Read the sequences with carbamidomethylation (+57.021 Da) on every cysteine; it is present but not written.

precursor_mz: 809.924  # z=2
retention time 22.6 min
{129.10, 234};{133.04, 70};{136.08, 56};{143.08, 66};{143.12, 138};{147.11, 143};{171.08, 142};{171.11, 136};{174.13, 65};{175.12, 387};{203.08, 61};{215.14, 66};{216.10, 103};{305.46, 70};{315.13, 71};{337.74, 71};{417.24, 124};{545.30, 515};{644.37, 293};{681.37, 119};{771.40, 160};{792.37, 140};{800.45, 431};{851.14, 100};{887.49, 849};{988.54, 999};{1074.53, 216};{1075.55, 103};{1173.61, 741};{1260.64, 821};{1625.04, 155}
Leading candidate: VASTSGQTSGVVGAIER, 99%
Mods: none; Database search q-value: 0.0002; Source protein: DmX-like protein 2 isoform X1 (LOC725436, A0A7M7L5G1); Residues: 2652-2668; Observed mass: 1617.833 Da
Identified fragments: 175.12 [y1], 417.24 [y3], 545.30 [y5], 644.37 [y6], 800.45 [y8], 887.49 [y9], 988.54 [y10], 1173.61 [y12], 1260.64 [y13], 171.11 [b2], 1074.53 [b12], 143.12 [a2]

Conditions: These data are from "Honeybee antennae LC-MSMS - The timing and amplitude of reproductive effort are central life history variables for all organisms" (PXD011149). Source species: Apis mellifera. The proteins were cleaved with trypsin. The instrument was Q Exactive.